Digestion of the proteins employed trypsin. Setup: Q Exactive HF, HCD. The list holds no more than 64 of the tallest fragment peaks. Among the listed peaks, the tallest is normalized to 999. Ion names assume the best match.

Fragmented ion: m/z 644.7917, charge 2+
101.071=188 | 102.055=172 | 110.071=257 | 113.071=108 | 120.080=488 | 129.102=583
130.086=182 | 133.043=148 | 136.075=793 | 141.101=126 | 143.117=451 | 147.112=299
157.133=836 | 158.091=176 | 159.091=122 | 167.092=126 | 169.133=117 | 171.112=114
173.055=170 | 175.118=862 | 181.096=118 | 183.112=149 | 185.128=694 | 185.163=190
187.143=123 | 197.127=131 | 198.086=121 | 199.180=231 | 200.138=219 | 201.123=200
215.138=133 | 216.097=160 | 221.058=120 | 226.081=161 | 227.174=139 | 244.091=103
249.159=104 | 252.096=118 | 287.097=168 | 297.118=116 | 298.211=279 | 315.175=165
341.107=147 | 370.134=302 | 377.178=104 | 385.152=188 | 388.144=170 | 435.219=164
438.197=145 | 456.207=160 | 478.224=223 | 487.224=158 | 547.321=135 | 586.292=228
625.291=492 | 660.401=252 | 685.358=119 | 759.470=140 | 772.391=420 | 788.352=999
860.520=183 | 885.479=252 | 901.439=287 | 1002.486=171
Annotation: 175.118: y1+; 377.178: y3+; 478.224: y4+; 625.291: y5+; 788.352: y6+; 901.439: y7+; 1002.486: y8+; 173.055: b2+; 287.097: b3+; 388.144: b4+; 158.091: y1-NH3+; 370.134: b4-H2O+; 120.080: imm F; 136.075: imm Y
Possible sequences:
- DGNTLYFTSDR: very strong, 99%
Elemental formula: C55H81N15O21; Monoisotopic mass: 1287.5731 Da; Mass error: -3.3 ppm; Intensity explained: 34%; Backbone bonds with an ion: 8 of 10; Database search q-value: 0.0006; Neutral mass: 1287.569 Da; Order not fixed by the main ion series: D1-G2, S9-D10